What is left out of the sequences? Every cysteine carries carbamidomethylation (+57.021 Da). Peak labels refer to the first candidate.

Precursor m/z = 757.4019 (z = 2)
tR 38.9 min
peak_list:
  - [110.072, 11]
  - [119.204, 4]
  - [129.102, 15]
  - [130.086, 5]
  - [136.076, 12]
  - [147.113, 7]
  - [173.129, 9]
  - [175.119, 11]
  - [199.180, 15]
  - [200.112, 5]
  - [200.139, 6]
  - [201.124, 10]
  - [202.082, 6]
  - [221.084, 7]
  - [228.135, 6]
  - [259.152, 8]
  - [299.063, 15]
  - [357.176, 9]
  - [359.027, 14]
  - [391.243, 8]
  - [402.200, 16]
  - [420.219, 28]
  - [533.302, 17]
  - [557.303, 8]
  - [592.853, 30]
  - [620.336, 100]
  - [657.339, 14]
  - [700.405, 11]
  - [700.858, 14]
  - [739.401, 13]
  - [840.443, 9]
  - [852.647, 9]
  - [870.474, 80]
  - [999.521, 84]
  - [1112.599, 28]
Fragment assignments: 110.07 -> immonium H, 173.13 -> a2, 175.12 -> y1, 200.14 -> internal-NL-CO, 201.12 -> b2, 202.08 -> internal-SN, 228.14 -> internal-NL, 357.18 -> internal-NLE, 402.20 -> b4, 420.22 -> y4, 533.30 -> y5, 620.34 -> y6, 657.34 -> y12++, 700.86 -> y13++, 739.40 -> b7-H2O, 870.47 -> y8, 999.52 -> y9, 1112.60 -> y10
Best candidate: ISSNLELHSLSTGR
ID confidence: 99%
Formula: C63H108N20O23
Theoretical neutral mass: 1512.7896 Da
Matched intensity: 72%
Taxon: Homo sapiens
Measured neutral mass: 1512.789 Da

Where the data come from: Sample species: Homo sapiens. MS2 fragmentation method: HCD.